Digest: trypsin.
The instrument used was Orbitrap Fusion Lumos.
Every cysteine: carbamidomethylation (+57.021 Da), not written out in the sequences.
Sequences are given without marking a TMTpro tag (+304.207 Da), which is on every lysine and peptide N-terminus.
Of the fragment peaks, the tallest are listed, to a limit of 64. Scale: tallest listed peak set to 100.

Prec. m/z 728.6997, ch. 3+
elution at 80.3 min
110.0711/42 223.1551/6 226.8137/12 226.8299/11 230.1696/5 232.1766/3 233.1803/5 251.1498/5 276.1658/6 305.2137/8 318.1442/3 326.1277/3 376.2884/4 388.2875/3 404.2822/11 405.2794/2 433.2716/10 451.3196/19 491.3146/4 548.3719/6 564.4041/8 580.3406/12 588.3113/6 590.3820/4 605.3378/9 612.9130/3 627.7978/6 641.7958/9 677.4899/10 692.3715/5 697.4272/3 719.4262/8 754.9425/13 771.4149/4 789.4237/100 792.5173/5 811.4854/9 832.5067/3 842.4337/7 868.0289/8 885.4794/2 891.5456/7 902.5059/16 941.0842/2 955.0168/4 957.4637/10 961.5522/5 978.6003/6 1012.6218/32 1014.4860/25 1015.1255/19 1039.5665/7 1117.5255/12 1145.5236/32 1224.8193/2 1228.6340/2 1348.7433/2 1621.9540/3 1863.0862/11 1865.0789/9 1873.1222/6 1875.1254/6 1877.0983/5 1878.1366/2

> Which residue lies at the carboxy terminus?
Residue: arginine (R).

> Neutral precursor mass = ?
First m/z − 1.00728, then × 3: 2183.077 Da.

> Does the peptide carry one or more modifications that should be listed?
Negative.

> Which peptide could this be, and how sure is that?
- QFFDDGMHLPSPYGIR - secure, 99%

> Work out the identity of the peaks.
110.0711 -> H immonium; 223.1551 -> internal HL-CO; 251.1498 -> internal HL; 305.2137 -> whole tag; 318.1442 -> internal PYG; 326.1277 -> internal GMH; 405.2794 -> a1; 433.2716 -> b1; 580.3406 -> b2; 588.3113 -> y5-NH3; 605.3378 -> y5; 641.7958 -> b8++; 692.3715 -> y6; 771.4149 -> y7-H2O; 789.4237 -> y7; 842.4337 -> b4; 885.4794 -> y8-NH3; 902.5059 -> y8; 957.4637 -> b5; 1014.4860 -> b6; 1039.5665 -> y9; 1117.5255 -> a7; 1145.5236 -> b7
Another precursor seems to contribute: VSVELEKDLLK [z=3] - 451.3196 -> y1; 491.3146 -> b2; 564.4041 -> y2; 590.3820 -> b3; 677.4899 -> y3; 719.4262 -> b4; 792.5173 -> y4; 832.5067 -> b5; 961.5522 -> b6; 1224.8193 -> y5; 1621.9540 -> b9